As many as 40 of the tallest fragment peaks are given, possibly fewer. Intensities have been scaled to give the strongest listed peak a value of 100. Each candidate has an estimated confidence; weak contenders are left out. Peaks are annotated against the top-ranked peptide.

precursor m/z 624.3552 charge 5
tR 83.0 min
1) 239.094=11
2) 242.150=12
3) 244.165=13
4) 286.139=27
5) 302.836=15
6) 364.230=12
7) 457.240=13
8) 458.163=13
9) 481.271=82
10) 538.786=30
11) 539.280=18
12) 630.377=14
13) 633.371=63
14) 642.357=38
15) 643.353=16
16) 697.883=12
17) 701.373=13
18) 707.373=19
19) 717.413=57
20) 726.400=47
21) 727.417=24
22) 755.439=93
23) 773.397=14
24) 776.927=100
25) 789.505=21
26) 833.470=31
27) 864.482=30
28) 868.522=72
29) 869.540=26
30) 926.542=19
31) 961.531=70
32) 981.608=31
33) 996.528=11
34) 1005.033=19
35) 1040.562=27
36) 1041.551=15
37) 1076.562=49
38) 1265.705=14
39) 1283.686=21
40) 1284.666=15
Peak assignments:
242.150 → int(IQ)
244.165 → y2
457.240 → int(IQTN)
633.371 → y10++
642.357 → b6
697.883 → y11++
726.400 → y12++
755.439 → b7
776.927 → y13++
789.505 → y6
833.470 → y14++
868.522 → b8
926.542 → y7
981.608 → b9
996.528 → y17-NH3++
1005.033 → y17++
Likeliest peptide: DVRIGTILIQTNQLTGEPELHYLRLPK
Reliability: 0.99
Chemical formula: C140H233N39O41
Protein match: Uridine-cytidine kinase-like 1 (Uckl1, Q91YL3)
Position in protein: 416-442
Residues whose order the peaks leave open: D1-T6, T11-Q13, P18-L20, Y22-L25, P26-K27
Another precursor seems to contribute: GIDPFSLDALAK [z=2] - b3 286.139, y6 630.377, y7 717.413, y8 864.482, y9 961.531, y10 1076.562

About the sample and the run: This one is from Mus musculus. Experimental condition: strain: NRAS-mutated mouse melanoma cells; material: cultured melanoma cells; medium: HAM F-12 with 10% fetal bovine serum; extract: anti-ARAF immunoprecipitation, on-bead tryptic digest. Protease used: trypsin. Measured on Q Exactive HF-X (HCD).